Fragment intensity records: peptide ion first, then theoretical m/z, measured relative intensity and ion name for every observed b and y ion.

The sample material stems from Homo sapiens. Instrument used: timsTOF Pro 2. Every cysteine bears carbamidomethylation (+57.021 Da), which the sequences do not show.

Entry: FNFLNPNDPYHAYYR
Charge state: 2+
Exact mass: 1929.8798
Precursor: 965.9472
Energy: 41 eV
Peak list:
262.119 (999) "b2"
409.187 (460) "b3"
501.246 (266) "y3"
522.271 (557) "b4"
572.283 (436) "y4"
636.314 (242) "b5"
709.342 (406) "y5"
872.405 (315) "y6"
962.437 (121) "b8"
969.458 (339) "y7"
1084.485 (272) "y8"
1295.580 (406) "y10"
1409.623 (182) "y11"
1430.649 (345) "b12"

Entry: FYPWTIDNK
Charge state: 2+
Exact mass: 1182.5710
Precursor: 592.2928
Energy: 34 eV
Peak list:
261.156 (554) "y2"
376.183 (518) "y3"
489.267 (602) "y4"
590.314 (999) "y5"
776.394 (662) "y6"
873.446 (277) "y7"

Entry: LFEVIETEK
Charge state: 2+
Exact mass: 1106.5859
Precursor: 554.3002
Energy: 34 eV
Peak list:
261.160 (826) "b2"
377.203 (999) "y3"
390.202 (536) "b3"
506.246 (854) "y4"
619.330 (826) "y5"
718.398 (109) "y6"
847.441 (372) "y7"
994.509 (608) "y8"

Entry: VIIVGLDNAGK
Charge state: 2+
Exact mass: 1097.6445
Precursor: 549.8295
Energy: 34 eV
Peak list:
213.160 (999) "b2"
275.171 (106) "y3"
389.214 (96) "y4"
504.241 (606) "y5"
617.325 (617) "y6"
674.347 (500) "y7"
773.415 (744) "y8"
886.499 (638) "y9"
999.583 (659) "y10"

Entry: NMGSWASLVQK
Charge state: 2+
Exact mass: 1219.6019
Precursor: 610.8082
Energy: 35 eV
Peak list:
246.091 (878) "b2"
275.171 (628) "y2"
374.240 (519) "y3"
390.144 (711) "b4"
487.324 (307) "y4"
574.356 (423) "y5"
645.393 (288) "y6"
831.472 (999) "y7"
918.504 (141) "y8"
975.526 (269) "y9"
1106.566 (275) "y10"

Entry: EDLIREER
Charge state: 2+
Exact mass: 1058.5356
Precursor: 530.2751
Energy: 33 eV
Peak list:
245.077 (762) "b2"
304.162 (999) "y2"
358.161 (677) "b3"
433.204 (669) "y3"
471.245 (457) "b4"
589.305 (339) "y4"
627.346 (508) "b5"
702.389 (423) "y5"
756.389 (533) "b6"
885.431 (559) "b7"

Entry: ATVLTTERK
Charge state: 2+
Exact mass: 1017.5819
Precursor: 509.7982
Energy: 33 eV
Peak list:
303.214 (74) "y2"
385.245 (371) "b4"
432.257 (999) "y3"
533.304 (553) "y4"
634.352 (586) "y5"
747.436 (660) "y6"
846.504 (264) "y7"
947.552 (264) "y8"

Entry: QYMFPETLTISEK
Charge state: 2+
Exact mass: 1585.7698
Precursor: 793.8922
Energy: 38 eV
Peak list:
292.129 (999) "b2"
363.187 (428) "y3"
423.170 (560) "b3"
476.271 (285) "y4"
577.319 (170) "y5"
690.403 (335) "y6"
791.451 (324) "y7"
920.494 (263) "y8"
1017.546 (450) "y9"
1164.615 (324) "y10"
1295.655 (450) "y11"